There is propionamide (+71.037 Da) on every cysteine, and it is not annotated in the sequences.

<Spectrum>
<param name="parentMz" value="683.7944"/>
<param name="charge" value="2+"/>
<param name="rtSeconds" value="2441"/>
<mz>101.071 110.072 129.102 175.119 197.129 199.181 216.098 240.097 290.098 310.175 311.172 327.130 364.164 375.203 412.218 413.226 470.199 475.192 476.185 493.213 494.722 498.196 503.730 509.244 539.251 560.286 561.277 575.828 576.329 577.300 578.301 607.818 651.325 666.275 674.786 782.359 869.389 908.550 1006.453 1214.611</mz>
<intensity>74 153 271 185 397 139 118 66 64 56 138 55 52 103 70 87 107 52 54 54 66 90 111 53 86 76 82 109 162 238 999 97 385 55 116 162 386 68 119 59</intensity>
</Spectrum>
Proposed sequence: SSDAHSSWYNGR
Chance of being right: 99%
Modifications: none | Molecular formula: C57H79N19O21 | Error: +3.3 ppm | Matched intensity: 29% | Backbone bonds with an ion: 6 of 11 | Protein: RNA-binding motif protein, X-linked 2 (RBMX2, Q9Y388) | Species: Homo sapiens | Observed mass: 1365.574 Da | Order not fixed by the main ion series: S1-D3, S7-W8, Y9-G11
What each peak is:
mz,ion
869.389,y7
175.119,y1
782.359,y6
110.072,imm H
1006.453,y8
674.786,prec-H2O²⁺
503.730,y8²⁺
470.199,a5
498.196,b5
539.251,y9²⁺
494.722,y8-H2O²⁺
290.098,b3
509.244,y4

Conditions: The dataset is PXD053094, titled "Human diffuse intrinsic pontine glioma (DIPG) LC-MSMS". Sample origin: Homo sapiens. The study examines how H3.3K27M oncohistones drive CREB5/ID1 expression to sustain stem-like states in diffuse intrinsic pontine glioma cells, and how CREB5 cooperates with BRG1. Flag-tag immunoprecipitation coupled with mass spectrometry was used to identify interaction partners of a Flag-tagged bait, compared with an empty-vector control. Experimental condition: material: anti-Flag immunoprecipitate from whole-cell lysate; extract: Flag affinity pull-down, SDS-PAGE gel bands. Digestion was done with trypsin. Instrument and fragmentation method: Q Exactive HF, HCD.